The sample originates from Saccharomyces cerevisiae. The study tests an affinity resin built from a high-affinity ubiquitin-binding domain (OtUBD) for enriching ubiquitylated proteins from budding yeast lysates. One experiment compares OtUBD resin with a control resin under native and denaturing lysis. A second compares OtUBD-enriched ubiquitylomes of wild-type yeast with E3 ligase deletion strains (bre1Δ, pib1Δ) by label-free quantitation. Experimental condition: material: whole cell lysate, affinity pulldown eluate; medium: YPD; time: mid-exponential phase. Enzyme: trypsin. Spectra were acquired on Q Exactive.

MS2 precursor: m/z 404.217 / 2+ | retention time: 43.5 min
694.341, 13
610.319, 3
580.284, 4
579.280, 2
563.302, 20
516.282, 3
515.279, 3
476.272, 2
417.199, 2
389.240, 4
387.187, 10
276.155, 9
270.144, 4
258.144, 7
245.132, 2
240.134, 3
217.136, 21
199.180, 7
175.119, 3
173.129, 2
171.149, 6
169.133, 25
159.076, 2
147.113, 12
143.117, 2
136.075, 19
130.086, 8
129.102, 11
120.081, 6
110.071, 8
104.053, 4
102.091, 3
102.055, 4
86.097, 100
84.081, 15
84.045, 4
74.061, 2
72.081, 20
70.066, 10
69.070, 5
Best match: IMSSIEK (0.99)
Mods: none
Molecular formula: C34H62N8O12S
Intensity explained: 61%
Bond coverage: 6 of 6
Source protein: External NADH-ubiquinone oxidoreductase 1, mitochondrial (NDE1, P40215)
Protein positions: 254-260
Measured neutral mass: 806.419 Da
Order taken from the database: none
Interpreted peaks:
immonium E-H2O 84.05
immonium K-NH3 84.08
immonium L/I 86.10
immonium E 102.06
immonium M 104.05
y1-H2O 129.10
y1-NH3 130.09
y1 147.11
a2 217.14
b2 245.13
y2-H2O 258.14
y2 276.16
y3 389.24
int(SSIE) 417.20
y4 476.27
y5 563.30
y6 694.34